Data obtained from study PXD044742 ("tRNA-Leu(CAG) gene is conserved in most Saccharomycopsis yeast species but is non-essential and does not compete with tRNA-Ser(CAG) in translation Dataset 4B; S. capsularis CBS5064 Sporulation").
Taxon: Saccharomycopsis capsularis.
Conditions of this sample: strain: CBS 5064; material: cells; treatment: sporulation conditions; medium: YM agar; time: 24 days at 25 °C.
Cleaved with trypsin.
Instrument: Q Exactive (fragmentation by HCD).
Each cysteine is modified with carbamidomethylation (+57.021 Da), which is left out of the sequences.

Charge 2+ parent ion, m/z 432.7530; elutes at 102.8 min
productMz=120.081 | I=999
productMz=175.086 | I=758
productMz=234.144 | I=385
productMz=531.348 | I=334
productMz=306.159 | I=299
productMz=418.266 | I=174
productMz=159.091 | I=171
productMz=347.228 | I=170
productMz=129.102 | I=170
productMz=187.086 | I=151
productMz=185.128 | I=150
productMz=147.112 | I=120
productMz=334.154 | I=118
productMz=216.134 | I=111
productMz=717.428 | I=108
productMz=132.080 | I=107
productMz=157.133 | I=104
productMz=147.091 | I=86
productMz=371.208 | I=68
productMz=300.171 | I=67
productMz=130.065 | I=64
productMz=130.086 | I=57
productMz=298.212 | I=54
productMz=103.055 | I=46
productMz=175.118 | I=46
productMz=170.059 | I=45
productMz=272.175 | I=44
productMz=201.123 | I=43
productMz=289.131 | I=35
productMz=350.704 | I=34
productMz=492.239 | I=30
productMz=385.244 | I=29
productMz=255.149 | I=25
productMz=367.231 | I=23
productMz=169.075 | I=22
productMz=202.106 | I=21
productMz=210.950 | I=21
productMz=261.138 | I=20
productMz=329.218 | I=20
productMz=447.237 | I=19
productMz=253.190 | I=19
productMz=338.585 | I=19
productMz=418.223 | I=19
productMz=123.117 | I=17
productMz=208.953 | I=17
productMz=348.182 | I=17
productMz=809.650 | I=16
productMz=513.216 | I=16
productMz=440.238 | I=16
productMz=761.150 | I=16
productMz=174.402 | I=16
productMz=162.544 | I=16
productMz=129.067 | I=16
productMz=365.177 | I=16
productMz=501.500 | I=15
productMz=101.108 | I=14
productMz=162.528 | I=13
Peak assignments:
mz,ion
147.112,y1 +K
234.144,y2 +S
347.228,y3 +L
418.266,y4 +A
531.348,y5 +L
717.428,y6 +W
334.154,b2 +FW
447.237,b3 +L
129.102,y1-H2O
130.086,y1-NH3
216.134,y2-H2O
329.218,y3-H2O
201.123,y4-NH3 2+
350.704,y6-NH3 2+
306.159,a2
157.133,LA-CO internal
185.128,LA internal
272.175,WL-CO internal
298.212,LAL internal
300.171,WL internal
371.208,WLA internal
385.244,LALS internal
101.108,K immonium
120.081,F immonium
159.091,W immonium
Possible sequences:
1. FWLALSK (very high, 99%)
Modified residues: none
Elemental formula: C44H65N9O9
Share of listed intensity explained: 69%
Backbone bonds with an ion: 6 of 6